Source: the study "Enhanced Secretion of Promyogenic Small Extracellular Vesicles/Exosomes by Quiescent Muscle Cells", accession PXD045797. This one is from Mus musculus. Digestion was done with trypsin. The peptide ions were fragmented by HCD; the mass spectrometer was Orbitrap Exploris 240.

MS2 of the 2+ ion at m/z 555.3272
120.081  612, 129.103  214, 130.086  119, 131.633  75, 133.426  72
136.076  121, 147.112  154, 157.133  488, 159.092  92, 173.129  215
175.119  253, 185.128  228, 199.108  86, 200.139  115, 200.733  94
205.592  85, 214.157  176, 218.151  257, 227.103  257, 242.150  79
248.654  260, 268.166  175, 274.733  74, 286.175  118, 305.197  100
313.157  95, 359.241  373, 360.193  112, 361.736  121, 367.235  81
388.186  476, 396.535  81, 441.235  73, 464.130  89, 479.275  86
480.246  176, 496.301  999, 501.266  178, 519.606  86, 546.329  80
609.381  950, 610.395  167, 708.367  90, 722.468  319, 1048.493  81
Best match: [Gln->pyro-Glu]-QYLLLHALR [secure]
Modifications: cyclisation to pyroglutamate on the N-terminus; Error: +0.5 ppm; Explained intensity: 56%; From protein: Cullin-associated NEDD8-dissociated protein 2 (Cand2, Q6ZQ73); Residues: 910-918; Organism: Mus musculus; Neutral mass: 1108.640 Da; Order taken from the database: Q1-L3, A7-L8
Fragment annotation: 496.301 [y4], 609.381 [y5], 157.133 [internal-AL-28], 388.186 [b3], 359.241 [y3], 722.468 [y6], 248.654 [y4^2], 175.119 [y1], 185.128 [internal-AL], 501.266 [b4], 136.076 [Y immonium], 361.736 [y6^2], 360.193 [a3], 305.197 [y5^2], 479.275 [y4-17], 546.329 [parent-18^2]